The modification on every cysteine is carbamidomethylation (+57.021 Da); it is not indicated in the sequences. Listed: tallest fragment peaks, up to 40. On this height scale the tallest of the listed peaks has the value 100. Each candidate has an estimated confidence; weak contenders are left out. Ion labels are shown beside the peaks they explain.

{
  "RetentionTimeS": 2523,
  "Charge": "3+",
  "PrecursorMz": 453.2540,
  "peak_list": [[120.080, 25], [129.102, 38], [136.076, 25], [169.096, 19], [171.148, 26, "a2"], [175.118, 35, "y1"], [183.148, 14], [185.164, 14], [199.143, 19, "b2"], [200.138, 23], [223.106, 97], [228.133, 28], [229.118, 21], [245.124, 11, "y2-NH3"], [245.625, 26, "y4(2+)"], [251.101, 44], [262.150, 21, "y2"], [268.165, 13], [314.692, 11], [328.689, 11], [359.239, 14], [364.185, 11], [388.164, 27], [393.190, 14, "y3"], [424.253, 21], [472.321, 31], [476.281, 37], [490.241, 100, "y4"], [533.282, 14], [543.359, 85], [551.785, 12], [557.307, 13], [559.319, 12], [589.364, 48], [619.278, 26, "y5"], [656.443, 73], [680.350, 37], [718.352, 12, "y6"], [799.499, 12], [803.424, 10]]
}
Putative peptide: VVVQLTVEPMSR
Confidence: 99%
Other possibilities: none found
Formula: C59H104N16O18S; Theoretical neutral mass: 1356.7435 Da; Error: -2.5 ppm; Explained intensity: 26%; Backbone bonds with an ion: 7 of 11; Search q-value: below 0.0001; Measured neutral mass: 1356.740 Da; Residues the ladder does not order: V3-T6

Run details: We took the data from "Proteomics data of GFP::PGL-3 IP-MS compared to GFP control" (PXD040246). Taxon: Caenorhabditis elegans. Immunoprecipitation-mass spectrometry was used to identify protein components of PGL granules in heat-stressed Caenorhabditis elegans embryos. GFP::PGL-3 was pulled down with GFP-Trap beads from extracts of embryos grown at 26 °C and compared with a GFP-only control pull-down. Recorded for this sample: material: embryos; treatment: heat stress (26 °C); extract: GFP-Trap immunoprecipitation. Enzymatic digestion was performed using trypsin. Instrument and fragmentation method: Orbitrap Exploris 480, HCD.